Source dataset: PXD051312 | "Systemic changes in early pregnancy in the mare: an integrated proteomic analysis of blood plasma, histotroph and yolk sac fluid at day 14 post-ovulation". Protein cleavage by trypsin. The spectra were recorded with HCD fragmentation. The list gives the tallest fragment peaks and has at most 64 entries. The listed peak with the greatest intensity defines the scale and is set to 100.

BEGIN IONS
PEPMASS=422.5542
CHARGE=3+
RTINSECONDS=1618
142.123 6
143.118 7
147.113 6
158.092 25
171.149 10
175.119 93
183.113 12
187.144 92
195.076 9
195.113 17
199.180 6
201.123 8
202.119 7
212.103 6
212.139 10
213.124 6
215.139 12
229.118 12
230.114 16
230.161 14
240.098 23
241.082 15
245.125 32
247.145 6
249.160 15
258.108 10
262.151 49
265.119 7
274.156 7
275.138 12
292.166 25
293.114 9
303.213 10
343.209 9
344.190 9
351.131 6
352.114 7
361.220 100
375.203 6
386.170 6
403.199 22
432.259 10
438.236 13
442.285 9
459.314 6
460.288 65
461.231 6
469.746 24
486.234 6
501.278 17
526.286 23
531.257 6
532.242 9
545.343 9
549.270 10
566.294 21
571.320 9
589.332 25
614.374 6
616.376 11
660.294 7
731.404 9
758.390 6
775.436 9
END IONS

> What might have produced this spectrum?
KYEQQEVVSR (prob. 99%)

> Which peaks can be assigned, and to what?
175.119: y1
262.151: y2
361.220: y3
460.288: y4
589.332: y5
292.166: b2
549.270: b4
275.138: b4^2
158.092: y1-NH3
245.125: y2-NH3
343.209: y3-H2O
344.190: y3-NH3
571.320: y5-H2O
274.156: b2-H2O
403.199: b3-H2O
531.257: b4-H2O
532.242: b4-NH3
660.294: b5-NH3
201.123: internal EV-CO
229.118: internal EV
230.114: internal EQ-CO
240.098: internal EQ-H2O
258.108: internal EQ
265.119: internal YE-CO
293.114: internal YE
386.170: internal EQQ

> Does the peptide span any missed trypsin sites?
1, namely after K1.

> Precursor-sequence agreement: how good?
The mass error is -0.3 ppm, as the calculated m/z is 422.5543.

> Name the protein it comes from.
Drebrin-like protein (DBNL, A0A5F5PJ10), residues 373 to 382.